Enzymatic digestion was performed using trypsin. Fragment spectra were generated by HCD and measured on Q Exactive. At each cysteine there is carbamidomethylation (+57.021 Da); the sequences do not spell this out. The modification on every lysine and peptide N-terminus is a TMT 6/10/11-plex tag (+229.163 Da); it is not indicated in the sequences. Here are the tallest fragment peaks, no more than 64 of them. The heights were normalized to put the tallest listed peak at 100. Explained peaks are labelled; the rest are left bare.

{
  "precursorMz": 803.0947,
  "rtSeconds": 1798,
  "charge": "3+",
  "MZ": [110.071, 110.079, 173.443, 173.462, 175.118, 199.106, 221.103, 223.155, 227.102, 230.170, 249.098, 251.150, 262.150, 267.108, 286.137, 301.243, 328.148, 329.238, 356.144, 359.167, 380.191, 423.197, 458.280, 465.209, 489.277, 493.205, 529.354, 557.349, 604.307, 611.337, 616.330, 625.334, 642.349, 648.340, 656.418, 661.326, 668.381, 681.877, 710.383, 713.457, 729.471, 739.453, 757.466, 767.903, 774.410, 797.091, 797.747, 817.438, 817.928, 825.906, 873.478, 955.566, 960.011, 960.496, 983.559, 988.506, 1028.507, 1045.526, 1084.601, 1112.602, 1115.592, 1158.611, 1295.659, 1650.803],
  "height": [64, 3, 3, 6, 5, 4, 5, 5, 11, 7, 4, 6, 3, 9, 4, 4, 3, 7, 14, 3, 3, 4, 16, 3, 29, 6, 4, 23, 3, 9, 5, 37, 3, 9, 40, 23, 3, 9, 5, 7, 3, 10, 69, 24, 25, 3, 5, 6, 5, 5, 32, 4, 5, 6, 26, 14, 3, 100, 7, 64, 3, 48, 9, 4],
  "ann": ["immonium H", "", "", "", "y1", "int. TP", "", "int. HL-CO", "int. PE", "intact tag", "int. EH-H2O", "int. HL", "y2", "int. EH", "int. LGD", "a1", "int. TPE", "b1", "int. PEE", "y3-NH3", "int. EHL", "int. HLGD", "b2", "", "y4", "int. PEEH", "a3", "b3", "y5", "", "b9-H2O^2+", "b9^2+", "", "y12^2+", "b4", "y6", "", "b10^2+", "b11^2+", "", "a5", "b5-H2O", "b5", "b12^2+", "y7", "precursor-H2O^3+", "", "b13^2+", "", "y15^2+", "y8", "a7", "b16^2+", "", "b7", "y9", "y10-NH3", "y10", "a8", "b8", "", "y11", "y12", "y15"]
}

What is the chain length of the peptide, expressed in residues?
Length: 20 residues.

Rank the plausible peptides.
VEVVTPEEHLGDVIGDLNSR (99%)

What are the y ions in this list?
y1, y2, y4, y5, y6, y7, y8, y9, y10, y11, y12 and y15.